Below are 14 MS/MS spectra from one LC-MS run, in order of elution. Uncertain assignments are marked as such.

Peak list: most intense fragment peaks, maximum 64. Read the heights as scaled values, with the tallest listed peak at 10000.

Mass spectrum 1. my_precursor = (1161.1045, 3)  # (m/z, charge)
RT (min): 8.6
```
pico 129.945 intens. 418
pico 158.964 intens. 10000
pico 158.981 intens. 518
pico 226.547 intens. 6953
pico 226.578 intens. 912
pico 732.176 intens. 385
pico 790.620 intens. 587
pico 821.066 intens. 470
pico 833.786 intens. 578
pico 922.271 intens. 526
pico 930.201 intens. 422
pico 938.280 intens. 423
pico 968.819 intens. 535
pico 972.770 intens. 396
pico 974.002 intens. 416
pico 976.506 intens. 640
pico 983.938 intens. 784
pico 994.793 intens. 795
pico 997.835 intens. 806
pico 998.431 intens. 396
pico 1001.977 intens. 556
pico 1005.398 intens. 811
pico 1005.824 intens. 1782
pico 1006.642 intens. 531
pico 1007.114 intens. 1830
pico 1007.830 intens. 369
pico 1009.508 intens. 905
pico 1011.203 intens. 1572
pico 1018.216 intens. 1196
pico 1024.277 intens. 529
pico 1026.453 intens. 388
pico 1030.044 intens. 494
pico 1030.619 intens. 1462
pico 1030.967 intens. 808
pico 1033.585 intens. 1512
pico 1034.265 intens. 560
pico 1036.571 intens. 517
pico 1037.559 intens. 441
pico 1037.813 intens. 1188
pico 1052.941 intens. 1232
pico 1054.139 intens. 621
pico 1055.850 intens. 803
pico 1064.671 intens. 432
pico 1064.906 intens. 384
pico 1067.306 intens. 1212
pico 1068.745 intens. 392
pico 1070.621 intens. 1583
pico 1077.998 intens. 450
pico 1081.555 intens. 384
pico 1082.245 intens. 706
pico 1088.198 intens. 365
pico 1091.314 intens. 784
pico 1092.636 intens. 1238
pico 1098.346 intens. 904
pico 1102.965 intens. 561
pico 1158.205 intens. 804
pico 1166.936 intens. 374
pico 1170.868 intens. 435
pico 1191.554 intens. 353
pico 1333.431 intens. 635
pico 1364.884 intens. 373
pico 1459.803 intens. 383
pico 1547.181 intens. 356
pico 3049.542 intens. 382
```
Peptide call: no reliable match
Precursor neutral mass: 3480.292 Da

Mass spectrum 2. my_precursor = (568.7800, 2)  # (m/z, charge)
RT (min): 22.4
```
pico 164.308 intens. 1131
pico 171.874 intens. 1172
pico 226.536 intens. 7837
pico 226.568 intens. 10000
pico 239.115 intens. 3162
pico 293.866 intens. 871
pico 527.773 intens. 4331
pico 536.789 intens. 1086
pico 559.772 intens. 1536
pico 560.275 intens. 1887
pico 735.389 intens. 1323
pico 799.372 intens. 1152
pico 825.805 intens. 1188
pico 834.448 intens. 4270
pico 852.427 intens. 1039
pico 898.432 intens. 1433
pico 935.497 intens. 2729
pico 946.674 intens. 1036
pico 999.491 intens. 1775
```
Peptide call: HTVGM(ox)YLSGR
Certainty: fairly confident, 90%
Mass error: +0.9 ppm
Precursor neutral mass: 1135.545 Da
Interpreted peaks: 239.12 b2, 559.77 precursor-H2O²⁺, 560.28 precursor-NH3²⁺, 799.37 y7, 834.45 y8-CH4SO, 898.43 y8, 935.50 y9-CH4SO, 999.49 y9

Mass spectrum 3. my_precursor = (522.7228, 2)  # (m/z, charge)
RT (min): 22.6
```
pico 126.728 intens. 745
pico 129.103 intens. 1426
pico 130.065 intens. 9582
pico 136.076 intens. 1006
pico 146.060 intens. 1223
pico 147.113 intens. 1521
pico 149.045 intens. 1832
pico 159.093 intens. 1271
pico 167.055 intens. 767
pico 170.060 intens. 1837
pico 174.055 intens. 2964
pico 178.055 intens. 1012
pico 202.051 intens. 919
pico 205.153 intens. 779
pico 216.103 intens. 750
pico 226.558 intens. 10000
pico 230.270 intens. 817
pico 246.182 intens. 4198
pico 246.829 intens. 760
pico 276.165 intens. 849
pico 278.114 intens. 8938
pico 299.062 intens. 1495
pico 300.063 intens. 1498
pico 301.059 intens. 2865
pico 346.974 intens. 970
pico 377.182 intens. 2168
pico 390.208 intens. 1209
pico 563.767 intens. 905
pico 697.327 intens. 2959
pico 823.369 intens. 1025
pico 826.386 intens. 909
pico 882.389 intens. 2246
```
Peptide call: unknown
Precursor neutral mass: 1043.431 Da

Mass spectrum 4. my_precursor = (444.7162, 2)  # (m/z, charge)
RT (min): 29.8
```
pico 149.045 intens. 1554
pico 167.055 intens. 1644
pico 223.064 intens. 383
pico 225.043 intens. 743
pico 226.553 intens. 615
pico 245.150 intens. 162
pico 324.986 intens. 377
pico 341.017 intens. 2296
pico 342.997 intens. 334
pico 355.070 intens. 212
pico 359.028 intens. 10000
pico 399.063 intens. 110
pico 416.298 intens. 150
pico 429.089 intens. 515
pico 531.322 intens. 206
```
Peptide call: none found
Precursor neutral mass: 887.418 Da

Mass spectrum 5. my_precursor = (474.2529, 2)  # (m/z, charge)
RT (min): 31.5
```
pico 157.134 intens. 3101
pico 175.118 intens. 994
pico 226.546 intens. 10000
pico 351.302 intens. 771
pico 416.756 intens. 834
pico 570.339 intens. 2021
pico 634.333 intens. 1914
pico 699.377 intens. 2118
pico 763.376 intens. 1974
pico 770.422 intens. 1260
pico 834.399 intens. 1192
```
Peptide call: IAEGAAM(ox)IR
Certainty: fairly confident, 95%
Mass error: +0.7 ppm
Precursor neutral mass: 946.491 Da
Interpreted peaks: 157.13 a2, 175.12 y1, 570.34 y6-CH4SO, 634.33 y6, 699.38 y7-CH4SO, 763.38 y7, 834.40 y8

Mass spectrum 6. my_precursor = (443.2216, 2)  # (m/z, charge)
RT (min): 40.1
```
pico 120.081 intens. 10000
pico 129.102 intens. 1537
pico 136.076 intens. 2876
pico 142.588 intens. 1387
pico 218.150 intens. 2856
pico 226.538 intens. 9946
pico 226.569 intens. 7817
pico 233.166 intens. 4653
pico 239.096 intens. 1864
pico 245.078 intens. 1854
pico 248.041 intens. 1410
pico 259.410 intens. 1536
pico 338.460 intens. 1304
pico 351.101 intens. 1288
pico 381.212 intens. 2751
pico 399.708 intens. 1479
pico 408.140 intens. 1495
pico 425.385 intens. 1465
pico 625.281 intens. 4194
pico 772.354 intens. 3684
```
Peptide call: LFDEYAK
Certainty: fairly confident, 85%
Could also be: something else (doubtful, 15%)
Mass error: +0.7 ppm
Precursor neutral mass: 884.429 Da
Interpreted peaks: 120.08 Imm-F, 129.10 y1-H2O, 136.08 Imm-Y, 218.15 y2, 233.17 a2, 245.08 internal DE, 381.21 y3, 408.14 internal DEY, 625.28 y5, 772.35 y6

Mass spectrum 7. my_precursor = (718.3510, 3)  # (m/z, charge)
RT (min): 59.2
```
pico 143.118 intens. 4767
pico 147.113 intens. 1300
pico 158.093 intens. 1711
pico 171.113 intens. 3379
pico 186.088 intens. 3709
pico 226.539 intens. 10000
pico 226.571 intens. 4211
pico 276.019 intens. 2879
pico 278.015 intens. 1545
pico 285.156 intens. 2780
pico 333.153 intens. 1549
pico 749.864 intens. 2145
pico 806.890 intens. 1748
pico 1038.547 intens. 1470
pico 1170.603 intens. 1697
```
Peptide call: AVNAGQNPTMMDVYKDASLK
Certainty: fairly confident, 90%
Mass error: +0.9 ppm
Precursor neutral mass: 2152.031 Da
Interpreted peaks: 143.12 a2, 147.11 y1, 171.11 b2, 285.16 b3, 749.86 y13²⁺, 806.89 y14²⁺, 1038.55 y9

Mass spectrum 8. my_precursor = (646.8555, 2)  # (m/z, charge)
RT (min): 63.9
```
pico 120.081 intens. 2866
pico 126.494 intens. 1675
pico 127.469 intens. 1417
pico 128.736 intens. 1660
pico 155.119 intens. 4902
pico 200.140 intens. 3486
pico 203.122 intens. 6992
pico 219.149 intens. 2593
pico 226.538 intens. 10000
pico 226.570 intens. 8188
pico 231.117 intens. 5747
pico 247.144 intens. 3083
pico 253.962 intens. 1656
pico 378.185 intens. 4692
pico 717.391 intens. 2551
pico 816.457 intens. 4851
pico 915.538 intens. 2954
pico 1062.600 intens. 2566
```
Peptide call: VMFVVNAANISK
Certainty: fairly confident, 90%
Mass error: +0.5 ppm
Precursor neutral mass: 1291.696 Da
Interpreted peaks: 120.08 Imm-F, 203.12 a2, 219.15 internal FV-CO, 231.12 b2, 247.14 internal FV, 378.19 b3, 717.39 y7, 816.46 y8, 915.54 y9, 1062.60 y10

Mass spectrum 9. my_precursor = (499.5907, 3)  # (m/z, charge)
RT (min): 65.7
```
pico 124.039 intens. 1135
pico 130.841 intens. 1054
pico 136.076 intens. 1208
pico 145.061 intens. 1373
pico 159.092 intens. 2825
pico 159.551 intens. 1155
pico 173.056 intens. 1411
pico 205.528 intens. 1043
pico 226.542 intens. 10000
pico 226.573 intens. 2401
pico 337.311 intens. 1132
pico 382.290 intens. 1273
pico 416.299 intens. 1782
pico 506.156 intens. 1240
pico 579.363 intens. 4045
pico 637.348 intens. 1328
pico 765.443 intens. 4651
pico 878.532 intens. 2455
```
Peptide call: DGGM(ox)EIIWYIRK
Certainty: confident, 99%
Mass error: +0.6 ppm
Precursor neutral mass: 1495.750 Da
Interpreted peaks: 136.08 Imm-Y, 145.06 a2, 159.09 Imm-W, 173.06 b2, 416.30 y3, 506.16 b5, 579.36 y4, 765.44 y5, 878.53 y6

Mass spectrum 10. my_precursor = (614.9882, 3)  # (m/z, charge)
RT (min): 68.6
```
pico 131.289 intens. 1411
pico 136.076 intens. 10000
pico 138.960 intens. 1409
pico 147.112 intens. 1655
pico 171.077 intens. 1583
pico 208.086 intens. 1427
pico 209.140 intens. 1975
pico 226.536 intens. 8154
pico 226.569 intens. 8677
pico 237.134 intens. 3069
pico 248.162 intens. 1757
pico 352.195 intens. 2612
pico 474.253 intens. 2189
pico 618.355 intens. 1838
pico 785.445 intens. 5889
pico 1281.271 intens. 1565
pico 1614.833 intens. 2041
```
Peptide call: ESDYITIHVPLTPETK
Certainty: fairly confident, 90%
Mass error: +0.9 ppm
Precursor neutral mass: 1841.943 Da
Interpreted peaks: 136.08 Imm-Y, 147.11 y1, 209.14 internal HV-CO, 237.13 internal HV, 248.16 y2, 474.25 y4, 618.36 y11²⁺, 785.45 y7

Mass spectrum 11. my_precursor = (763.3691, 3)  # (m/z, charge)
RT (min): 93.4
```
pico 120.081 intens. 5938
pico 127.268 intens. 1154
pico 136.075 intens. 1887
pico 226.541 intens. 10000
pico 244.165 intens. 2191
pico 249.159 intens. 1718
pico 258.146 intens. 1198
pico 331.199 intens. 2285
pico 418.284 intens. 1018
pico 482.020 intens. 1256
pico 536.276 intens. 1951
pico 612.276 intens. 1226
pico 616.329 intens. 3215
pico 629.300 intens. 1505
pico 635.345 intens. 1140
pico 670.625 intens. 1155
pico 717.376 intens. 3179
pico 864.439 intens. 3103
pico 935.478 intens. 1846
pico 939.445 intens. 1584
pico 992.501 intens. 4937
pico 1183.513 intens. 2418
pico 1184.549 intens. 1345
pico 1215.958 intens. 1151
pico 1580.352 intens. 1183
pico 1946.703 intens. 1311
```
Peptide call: LAAQNMYFEDIGAFTGEVSPK
Certainty: confident, 99%
Mass error: +1.0 ppm
Precursor neutral mass: 2287.085 Da
Interpreted peaks: 120.08 Imm-F, 136.08 Imm-Y, 244.17 y2, 331.20 y3, 612.28 b6-NH3, 616.33 y6, 629.30 b6, 717.38 y7, 864.44 y8, 935.48 y9, 939.45 b8, 992.50 y10, 1183.51 b10

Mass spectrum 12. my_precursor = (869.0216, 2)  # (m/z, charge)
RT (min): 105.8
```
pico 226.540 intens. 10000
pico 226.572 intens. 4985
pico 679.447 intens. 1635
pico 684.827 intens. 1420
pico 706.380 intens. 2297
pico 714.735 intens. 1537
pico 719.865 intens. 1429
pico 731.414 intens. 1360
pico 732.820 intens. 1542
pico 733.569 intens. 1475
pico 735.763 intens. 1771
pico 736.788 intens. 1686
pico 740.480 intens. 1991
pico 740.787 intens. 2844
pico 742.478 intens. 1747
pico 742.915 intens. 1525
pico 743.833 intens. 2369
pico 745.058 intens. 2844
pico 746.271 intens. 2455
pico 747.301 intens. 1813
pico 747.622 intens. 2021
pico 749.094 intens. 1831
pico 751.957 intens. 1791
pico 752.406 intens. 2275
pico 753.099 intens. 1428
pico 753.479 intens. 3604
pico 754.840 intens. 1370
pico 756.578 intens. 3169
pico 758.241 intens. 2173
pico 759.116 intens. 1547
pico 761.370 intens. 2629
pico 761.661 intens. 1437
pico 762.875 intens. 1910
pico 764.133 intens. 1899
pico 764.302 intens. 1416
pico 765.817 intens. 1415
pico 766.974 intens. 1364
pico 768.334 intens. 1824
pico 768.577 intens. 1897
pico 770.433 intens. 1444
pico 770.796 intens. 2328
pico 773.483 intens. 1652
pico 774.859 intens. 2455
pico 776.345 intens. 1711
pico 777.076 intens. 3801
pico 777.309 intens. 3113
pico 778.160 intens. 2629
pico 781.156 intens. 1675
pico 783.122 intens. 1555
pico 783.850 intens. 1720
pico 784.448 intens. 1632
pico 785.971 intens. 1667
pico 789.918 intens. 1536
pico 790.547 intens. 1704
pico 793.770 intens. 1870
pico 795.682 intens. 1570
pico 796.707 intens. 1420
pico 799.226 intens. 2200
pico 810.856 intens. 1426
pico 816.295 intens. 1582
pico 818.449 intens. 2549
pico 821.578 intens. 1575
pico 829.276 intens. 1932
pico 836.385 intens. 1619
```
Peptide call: not identified
Precursor neutral mass: 1736.029 Da

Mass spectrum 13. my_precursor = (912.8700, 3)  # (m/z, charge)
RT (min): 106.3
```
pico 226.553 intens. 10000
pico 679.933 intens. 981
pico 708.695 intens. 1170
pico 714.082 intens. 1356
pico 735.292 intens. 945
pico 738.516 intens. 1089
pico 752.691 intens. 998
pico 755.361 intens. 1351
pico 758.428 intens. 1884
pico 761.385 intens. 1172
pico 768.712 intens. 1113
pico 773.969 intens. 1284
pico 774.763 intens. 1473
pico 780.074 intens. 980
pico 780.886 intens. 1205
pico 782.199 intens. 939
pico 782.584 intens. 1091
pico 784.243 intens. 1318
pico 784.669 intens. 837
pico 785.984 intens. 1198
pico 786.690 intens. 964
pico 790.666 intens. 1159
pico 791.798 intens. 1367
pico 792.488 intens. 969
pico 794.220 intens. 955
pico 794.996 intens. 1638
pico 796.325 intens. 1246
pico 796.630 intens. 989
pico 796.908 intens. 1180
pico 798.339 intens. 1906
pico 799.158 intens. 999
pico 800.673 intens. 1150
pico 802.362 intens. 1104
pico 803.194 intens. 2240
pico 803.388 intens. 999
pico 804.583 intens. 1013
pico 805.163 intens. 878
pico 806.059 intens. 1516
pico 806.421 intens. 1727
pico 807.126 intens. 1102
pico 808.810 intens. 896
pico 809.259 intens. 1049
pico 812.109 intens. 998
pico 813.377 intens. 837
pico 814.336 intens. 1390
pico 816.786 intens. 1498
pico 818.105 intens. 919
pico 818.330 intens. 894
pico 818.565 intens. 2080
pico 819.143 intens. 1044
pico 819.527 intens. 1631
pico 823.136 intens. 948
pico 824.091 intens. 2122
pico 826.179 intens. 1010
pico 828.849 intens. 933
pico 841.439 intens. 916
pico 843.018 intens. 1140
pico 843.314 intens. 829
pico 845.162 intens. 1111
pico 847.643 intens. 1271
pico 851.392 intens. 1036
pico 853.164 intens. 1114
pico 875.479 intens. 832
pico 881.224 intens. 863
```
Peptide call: unknown
Precursor neutral mass: 2735.588 Da

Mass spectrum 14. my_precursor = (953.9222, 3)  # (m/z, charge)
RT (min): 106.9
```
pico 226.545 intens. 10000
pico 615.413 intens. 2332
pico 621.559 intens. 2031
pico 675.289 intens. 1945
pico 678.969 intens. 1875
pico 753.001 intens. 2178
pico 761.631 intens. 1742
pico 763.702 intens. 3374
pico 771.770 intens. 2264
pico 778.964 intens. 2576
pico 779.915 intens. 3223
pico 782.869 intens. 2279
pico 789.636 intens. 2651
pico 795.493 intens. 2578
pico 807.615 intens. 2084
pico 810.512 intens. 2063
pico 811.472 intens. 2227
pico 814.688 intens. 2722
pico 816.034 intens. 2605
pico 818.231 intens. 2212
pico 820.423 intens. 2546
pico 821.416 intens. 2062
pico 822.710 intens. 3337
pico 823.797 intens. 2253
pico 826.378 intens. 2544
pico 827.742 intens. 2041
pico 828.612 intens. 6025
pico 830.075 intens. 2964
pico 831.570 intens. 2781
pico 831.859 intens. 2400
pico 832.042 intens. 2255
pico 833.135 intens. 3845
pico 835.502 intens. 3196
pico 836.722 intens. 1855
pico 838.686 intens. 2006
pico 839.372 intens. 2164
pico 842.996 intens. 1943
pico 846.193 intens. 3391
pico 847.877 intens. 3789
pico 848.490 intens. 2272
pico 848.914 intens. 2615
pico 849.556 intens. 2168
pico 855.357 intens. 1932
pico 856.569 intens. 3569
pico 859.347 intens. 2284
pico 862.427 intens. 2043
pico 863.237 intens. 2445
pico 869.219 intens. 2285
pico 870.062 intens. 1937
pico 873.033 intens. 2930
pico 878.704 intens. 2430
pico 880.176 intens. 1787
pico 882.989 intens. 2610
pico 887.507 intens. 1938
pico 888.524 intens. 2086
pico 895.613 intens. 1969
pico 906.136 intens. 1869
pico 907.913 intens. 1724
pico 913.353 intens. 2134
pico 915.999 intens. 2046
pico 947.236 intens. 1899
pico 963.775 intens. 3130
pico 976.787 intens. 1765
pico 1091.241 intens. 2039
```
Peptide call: no confident match
Precursor neutral mass: 2858.745 Da

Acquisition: Derived from Fervidobacterium gondwanense DSM 13020. Sample details: strain: DSM 13020; genome: CP126501. The enzyme used for digestion was trypsin. MS/MS acquired on Orbitrap Exploris 480.